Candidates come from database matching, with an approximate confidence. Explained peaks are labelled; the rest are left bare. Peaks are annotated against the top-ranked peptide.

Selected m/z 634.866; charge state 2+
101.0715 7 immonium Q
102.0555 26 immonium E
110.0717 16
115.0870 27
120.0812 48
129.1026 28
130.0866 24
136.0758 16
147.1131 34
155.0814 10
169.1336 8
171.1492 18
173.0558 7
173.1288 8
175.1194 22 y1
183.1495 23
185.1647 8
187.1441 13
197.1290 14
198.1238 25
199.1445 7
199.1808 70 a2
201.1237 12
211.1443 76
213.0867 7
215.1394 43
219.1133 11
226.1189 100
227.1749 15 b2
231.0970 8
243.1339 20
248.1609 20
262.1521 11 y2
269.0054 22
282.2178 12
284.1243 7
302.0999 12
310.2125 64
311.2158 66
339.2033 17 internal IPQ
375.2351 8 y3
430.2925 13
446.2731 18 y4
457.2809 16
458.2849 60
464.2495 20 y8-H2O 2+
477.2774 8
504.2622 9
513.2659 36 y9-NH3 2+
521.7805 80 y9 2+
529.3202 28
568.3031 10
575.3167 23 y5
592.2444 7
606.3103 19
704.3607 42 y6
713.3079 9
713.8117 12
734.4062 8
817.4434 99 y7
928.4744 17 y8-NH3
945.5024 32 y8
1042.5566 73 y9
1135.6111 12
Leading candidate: LIPQLEEAISR (99%)
PTMs: none; Formula: C56H97N15O18; Calculated monoisotopic mass: 1267.7136 Da; Explained intensity: 38%; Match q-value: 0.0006; Protein: cGMP-dependent protein kinase egl-4 (egl-4, O76360); Organism: Caenorhabditis elegans; Neutral mass: 1267.717 Da; Stretches of unproven order: none

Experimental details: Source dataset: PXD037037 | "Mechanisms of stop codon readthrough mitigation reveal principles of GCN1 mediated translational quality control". Species listed for the study: Caenorhabditis elegans and Homo sapiens. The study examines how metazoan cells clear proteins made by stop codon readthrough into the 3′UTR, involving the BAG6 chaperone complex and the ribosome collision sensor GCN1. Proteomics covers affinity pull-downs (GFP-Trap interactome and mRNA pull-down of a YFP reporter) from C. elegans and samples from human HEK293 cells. Digested with trypsin. The instrument in this experiment was Q Exactive HF; ions were fragmented by HCD.